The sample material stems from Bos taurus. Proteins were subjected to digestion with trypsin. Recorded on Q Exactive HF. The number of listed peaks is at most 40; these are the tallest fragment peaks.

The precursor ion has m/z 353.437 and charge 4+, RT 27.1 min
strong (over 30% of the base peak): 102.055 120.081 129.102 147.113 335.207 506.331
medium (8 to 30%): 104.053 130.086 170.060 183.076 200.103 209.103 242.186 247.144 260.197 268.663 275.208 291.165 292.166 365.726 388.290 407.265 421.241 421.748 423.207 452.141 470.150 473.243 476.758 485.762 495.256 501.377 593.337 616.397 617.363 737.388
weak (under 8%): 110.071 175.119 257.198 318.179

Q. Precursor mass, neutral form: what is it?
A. (m/z − 1.00728) × 4 = 1409.719 Da.

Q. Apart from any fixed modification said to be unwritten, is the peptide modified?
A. No, none.

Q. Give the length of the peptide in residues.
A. A total of 11 residues.

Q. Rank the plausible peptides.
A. KYMEENDLLKK, 99%

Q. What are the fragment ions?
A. 102.055 (imm(E)) | 104.053 (imm(M)) | 129.102 (y(1)-H2O+) | 130.086 (y(1)-NH3+) | 147.113 (y(1)+) | 257.198 (y(2)-H2O+) | 275.208 (y(2)+) | 292.166 (b(2)+) | 365.726 (y(6)++) | 388.290 (y(3)+) | 421.241 (y(7)-H2O++) | 423.207 (b(3)+) | 485.762 (y(8)-H2O++) | 501.377 (y(4)+) | 616.397 (y(5)+)